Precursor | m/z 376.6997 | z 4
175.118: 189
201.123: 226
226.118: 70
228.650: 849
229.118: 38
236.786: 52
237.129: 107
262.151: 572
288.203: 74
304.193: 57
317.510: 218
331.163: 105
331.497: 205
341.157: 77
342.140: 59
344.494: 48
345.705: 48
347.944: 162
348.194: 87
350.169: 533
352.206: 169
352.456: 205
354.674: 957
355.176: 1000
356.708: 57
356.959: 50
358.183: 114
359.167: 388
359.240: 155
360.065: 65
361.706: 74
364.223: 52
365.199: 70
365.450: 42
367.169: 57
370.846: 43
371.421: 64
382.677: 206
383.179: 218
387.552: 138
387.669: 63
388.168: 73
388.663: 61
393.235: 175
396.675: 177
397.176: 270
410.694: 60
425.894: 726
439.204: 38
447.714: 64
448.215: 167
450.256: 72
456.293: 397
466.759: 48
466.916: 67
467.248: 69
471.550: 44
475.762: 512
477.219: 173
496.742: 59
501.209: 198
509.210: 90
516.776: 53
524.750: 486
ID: DLDKPRRS(+79.97)PALR 0.85 / other 0.15
Molecular formula: C60H107N22O21P
Theoretical neutral mass: 1502.7719 Da
Bonds covered: 8 of 11
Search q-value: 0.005
Source protein: Pre-mRNA-splicing factor 38A (Prpf38a, Q4FK66)
Location: 219-230
Ion assignments:
y1: 175.118
a2: 201.123
y4^2: 228.650
b2: 229.118
y2: 288.203
y11^4: 347.944
y11^4 isotope: 348.194
b8^3: 350.169
prec-H3PO4^4: 352.206
prec-H3PO4^4 isotope: 352.456
y3: 359.240
y9^3: 387.552
y10^3: 425.894
y4: 456.293
b8-H3PO4^2: 475.762
y8^2: 516.776
b8^2: 524.750

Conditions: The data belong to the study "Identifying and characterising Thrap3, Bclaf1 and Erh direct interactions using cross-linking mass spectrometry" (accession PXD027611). Sampled organism(s): Mus musculus. Recorded for this sample: strain: mouse embryonic stem cells; material: nuclear extract; treatment: DSSO cross-linking; extract: anti-ARID1A immunoprecipitation, high-pH reversed-phase fractionated. Proteins were cut into peptides with trypsin. Data were collected with CID fragmentation on Orbitrap Fusion Lumos.